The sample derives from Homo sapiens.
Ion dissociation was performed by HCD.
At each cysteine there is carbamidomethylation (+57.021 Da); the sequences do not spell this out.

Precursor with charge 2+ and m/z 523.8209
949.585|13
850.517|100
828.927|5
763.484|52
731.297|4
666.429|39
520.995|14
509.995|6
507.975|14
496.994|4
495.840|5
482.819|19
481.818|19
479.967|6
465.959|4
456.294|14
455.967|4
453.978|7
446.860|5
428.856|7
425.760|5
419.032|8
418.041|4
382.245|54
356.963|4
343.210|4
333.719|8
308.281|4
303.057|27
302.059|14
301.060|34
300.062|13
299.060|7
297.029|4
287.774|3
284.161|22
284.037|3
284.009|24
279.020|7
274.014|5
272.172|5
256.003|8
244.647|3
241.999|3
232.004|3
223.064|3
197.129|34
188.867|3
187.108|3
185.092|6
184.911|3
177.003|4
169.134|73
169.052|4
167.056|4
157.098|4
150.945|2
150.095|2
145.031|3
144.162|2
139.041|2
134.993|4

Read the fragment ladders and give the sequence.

The precursor has m/z 523.8209 and charge 2+, which gives a neutral mass of 1045.627 Da.

With water plus a proton (19.018) as the starting point, the y ladder from the C-terminus reads:
y2 272.172: +253.154 = a gap (could be P + R, in either order)
y3 343.210: +71.038 = A
y4 456.294: +113.084 = L/I
y6 666.429: +210.135 = a gap (could be L/I + P, in either order)
y7 763.484: +97.055 = P
y8 850.517: +87.033 = S
y9 949.585: +99.068 = V
From the final y ion to the full peptide (MH+): 97.05 = P

b-ion ladder, read starting at the N-terminus, from a single proton (1.007):
b2 197.129: +196.122 = a gap (could be P + V, in either order)
b3 284.161: +87.032 = S

That gives PVSP<gap 210.135>LA<gap 253.154>; these steps do not settle the rest. L = Leu or Ile.

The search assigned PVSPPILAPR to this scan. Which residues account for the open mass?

Gap 210.135 -> PI (210.137)
Gap 253.154 -> PR (253.154)
The whole peptide comes to 1045.628 Da, against 1045.627 measured.

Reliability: 0.99
Peaks accounted for:
157.098 int SP-CO
169.134 a2
185.092 int SP
187.108 int VS
197.129 b2
272.172 y2
284.161 b3
333.719 y6++
343.210 y3
382.245 y7++
425.760 y8++
456.294 y4
666.429 y6
763.484 y7
850.517 y8
949.585 y9